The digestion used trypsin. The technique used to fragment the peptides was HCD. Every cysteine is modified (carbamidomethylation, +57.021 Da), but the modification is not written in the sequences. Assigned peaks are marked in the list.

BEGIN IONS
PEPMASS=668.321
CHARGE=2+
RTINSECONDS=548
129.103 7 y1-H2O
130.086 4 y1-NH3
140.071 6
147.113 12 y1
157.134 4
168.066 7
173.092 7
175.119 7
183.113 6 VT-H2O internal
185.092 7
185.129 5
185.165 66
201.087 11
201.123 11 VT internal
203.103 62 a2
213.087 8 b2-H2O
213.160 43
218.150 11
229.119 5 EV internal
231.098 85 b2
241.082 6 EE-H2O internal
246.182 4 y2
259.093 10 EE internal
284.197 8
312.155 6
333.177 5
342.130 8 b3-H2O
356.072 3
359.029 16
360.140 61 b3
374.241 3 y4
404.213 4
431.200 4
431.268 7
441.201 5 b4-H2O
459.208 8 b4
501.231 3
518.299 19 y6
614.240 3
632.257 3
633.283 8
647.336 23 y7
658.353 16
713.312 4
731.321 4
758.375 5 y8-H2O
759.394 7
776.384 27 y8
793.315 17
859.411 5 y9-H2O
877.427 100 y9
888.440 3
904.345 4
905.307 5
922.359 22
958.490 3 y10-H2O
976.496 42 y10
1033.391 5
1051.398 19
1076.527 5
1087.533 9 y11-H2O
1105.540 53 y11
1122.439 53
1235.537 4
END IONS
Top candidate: TEEVTEESGGAVK - 99%
Modifications: none
Calculated mass: 1334.6202 Da
Bond coverage: 9 of 12
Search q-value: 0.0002
Neutral mass: 1334.627 Da